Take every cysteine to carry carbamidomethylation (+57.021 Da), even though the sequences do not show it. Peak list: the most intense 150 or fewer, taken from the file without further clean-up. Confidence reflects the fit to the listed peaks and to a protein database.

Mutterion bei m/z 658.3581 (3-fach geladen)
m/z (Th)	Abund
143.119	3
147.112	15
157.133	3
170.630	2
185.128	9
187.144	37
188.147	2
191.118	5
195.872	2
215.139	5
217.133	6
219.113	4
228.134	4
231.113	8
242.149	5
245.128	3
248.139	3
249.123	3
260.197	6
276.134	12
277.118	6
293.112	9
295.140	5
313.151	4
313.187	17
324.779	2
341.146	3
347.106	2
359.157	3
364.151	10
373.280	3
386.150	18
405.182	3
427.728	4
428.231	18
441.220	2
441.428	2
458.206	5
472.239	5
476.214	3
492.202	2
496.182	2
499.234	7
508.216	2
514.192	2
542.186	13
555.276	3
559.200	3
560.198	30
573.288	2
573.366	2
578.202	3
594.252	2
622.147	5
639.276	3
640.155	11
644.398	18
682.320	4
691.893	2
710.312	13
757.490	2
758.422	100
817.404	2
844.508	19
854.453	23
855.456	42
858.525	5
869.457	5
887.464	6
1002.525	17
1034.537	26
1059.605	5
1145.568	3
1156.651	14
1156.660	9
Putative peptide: TIQETPFPSQSIAEALIK
Certainty: confident, 99%
Not ruled out: none found
PTMs: none
Precursor error: +0.4 ppm
Backbone bonds with an ion: 12 of 17
Protein match: Vitellogenin-2 (vit-2, P05690)
Position in protein: 425-442
Order not shown by the fragments: T1-I2, Q3-E4, P6-F7, S9-Q10, E14-A15
Assigned peaks:
mz,ion
187.144,y3(2+)
844.508,y8
644.398,y6
147.112,y1
1156.660,y11
260.197,y2
215.139,b2
295.140,internal PSQ-H2O
1059.605,y10
472.239,b4
313.151,internal PSQ
555.276,b5-H2O
341.146,internal QET-H2O
373.280,y3
359.157,internal QET
573.288,b5
757.490,y7
573.366,y5
691.893,y13-H2O(2+)
817.404,b7

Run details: Species of origin: Caenorhabditis elegans. Conditions of this sample: material: whole worm lysate, RNA bait pulldown; time: gravid adult; medium: NGM plates with E. coli HB101. Enzymatic digestion was performed using trypsin. Data acquired on Q Exactive. Note that fragments of known charge are reported as if singly charged.